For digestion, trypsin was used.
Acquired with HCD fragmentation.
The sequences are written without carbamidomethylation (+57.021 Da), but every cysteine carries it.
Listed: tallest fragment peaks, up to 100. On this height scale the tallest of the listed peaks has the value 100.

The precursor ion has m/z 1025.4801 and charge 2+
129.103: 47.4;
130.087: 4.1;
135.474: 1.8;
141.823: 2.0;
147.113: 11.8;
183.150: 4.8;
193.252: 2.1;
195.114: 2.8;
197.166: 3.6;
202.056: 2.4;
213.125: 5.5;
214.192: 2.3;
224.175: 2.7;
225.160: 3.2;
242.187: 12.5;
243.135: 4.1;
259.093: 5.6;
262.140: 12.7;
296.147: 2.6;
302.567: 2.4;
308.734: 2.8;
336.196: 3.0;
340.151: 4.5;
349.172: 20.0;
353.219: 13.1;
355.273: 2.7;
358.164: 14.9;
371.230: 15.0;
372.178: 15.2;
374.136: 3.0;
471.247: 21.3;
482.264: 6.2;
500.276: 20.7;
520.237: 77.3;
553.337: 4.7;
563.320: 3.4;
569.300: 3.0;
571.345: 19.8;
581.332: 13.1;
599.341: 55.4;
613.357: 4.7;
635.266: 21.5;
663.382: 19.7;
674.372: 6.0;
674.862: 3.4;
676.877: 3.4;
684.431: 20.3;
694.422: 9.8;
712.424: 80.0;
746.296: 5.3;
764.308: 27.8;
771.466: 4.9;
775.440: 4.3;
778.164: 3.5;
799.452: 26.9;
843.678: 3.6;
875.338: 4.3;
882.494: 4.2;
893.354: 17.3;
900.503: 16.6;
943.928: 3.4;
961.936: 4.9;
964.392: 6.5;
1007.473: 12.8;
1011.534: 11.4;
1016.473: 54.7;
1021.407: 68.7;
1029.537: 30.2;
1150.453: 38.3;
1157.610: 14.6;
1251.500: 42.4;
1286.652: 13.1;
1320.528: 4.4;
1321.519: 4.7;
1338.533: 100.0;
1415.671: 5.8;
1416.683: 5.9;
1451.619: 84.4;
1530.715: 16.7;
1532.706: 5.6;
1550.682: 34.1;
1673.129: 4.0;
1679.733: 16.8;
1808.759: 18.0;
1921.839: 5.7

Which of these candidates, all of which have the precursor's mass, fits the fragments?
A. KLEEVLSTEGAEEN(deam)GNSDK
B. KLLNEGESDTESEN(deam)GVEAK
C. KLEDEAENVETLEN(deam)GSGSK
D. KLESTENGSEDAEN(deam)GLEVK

The answer is A. Match counts for b and y ions: 28 for A, 5 for B, 6 for C and 6 for D.

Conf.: 99%
Peak labels:
- y13, 1338.533
- y14, 1451.619
- b6, 712.424
- y5, 520.237
- y10, 1021.407
- b5, 599.341
- prec-H2O 2+, 1016.473
- y1-H2O, 129.103
- y12, 1251.500
- y11, 1150.453
- y15, 1550.682
- b9, 1029.537
- y7, 764.308
- b7, 799.452
- y6, 635.266
- internal-LEEV, 471.247
- b4, 500.276
- a6, 684.431
- y3, 349.172
- a5, 571.345
- y17, 1808.759
- y8, 893.354
- y16, 1679.733
- b14, 1530.715
- b8, 900.503
- internal-LEE, 372.178
- b3, 371.230
- internal-EEV, 358.164
- b11, 1157.610
- b5-H2O, 581.332
- b3-H2O, 353.219
- b12, 1286.652
- y2, 262.140
- b2, 242.187
- y1, 147.113
- b9-H2O, 1011.534
- b6-H2O, 694.422
- y9, 964.392
- b4-H2O, 482.264
- y18, 1921.839
- internal-EE, 259.093
- y7-H2O, 746.296
- a7, 771.466
- y13-NH3, 1321.519
- internal-EEV-H2O, 340.151
- y13-H2O, 1320.528
- y8-H2O, 875.338
- b8-H2O, 882.494
- internal-LE, 243.135
- y1-NH3, 130.087
- b2-NH3, 225.160
- b2-H2O, 224.175
- a2, 214.192